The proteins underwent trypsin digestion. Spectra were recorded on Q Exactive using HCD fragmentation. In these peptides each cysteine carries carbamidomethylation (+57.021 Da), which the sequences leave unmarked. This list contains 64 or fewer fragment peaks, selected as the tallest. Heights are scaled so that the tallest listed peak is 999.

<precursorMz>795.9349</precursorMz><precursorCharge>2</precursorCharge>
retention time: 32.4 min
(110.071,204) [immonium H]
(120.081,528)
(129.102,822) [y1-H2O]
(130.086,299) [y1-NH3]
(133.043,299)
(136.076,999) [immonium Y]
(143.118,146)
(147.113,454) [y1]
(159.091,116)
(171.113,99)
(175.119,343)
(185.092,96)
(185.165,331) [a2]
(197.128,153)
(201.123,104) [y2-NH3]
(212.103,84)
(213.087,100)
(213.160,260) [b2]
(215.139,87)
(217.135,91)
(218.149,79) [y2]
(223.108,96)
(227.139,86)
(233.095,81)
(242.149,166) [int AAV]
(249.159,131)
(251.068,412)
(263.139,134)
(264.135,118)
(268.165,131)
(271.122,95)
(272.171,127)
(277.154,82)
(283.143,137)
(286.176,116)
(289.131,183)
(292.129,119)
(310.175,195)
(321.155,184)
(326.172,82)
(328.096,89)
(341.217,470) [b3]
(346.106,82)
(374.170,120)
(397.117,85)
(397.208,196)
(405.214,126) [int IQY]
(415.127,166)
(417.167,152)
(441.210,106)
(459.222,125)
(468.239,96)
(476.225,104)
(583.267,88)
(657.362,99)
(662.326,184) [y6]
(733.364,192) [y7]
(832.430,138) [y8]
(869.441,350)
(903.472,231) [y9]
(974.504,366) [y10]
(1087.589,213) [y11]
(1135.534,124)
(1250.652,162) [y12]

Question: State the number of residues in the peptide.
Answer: Residues: 15.

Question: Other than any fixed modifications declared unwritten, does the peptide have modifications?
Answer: No reportable modification.

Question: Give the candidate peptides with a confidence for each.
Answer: VIQYLAAVAGHSYAK (0.99)

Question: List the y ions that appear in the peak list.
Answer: y1, y2, y6, y7, y8, y9, y10, y11 and y12.